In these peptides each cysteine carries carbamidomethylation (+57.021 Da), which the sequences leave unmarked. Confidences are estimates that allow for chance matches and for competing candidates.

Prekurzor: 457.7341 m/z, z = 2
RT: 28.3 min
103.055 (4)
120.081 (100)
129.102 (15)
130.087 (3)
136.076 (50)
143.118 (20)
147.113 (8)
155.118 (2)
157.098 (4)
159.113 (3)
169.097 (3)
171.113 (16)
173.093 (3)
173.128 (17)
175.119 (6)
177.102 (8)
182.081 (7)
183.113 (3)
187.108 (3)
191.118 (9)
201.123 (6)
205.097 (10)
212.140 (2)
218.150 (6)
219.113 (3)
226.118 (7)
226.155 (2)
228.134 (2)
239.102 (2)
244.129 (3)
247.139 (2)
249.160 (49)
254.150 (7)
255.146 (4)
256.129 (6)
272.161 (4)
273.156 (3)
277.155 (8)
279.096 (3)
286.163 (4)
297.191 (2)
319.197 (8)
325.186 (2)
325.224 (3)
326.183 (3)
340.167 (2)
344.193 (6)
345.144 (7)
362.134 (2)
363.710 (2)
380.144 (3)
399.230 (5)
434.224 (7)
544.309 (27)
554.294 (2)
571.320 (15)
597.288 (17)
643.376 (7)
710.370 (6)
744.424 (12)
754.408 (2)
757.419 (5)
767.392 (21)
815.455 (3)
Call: FGIYDTAK
Match confidence: confident, 99%
Chemical formula: C43H63N9O13
Calculated monoisotopic mass: 913.4545 Da
Precursor mass error: -1.0 ppm
Intensity explained: 63%
Bonds covered: 7 of 7
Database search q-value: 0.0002
Organism: Homo sapiens
Peptide ends: one end was not made by the enzyme
Order not shown by the fragments: none
What each peak is:
* 120.08 = imm F
* 129.10 = y1-H2O
* 130.09 = y1-NH3
* 136.08 = imm Y
* 143.12 = internal-GI-CO
* 147.11 = y1
* 171.11 = internal-GI
* 173.09 = internal-TA
* 177.10 = a2
* 201.12 = y2-NH3
* 205.10 = b2
* 218.15 = y2
* 249.16 = internal-IY-CO
* 277.16 = internal-IY
* 279.10 = internal-YD
* 319.20 = y3
* 362.13 = internal-YDT-H2O
* 380.14 = internal-YDT
* 434.22 = y4
* 597.29 = y5
* 710.37 = y6
* 767.39 = y7

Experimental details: Species of origin: Homo sapiens. The study asks which human colorectal cancer cell surface receptor binds the Fusobacterium nucleatum adhesin RadD. Biotinylated membrane proteins from wild type or radD-deleted F. nucleatum were immobilised on streptavidin resin as bait and incubated with HCT116 cell membrane proteins. The bound proteins were then identified by mass spectrometry. Surface biotinylated F. nucleatum membrane proteins were bound to streptavidin agarose and incubated with HCT116 membrane proteins. Eluates were reduced, alkylated and trypsin digested, then analysed on a Q Exactive HF. Sample conditions: strain: HCT116 (prey membrane proteins); material: streptavidin pull-down eluate; genotype: radD deletion F. nucleatum bait; treatment: bait: biotinylated F. nucleatum membrane proteins. The digestion used trypsin. The instrument was Q Exactive HF, and the fragmentation method was HCD.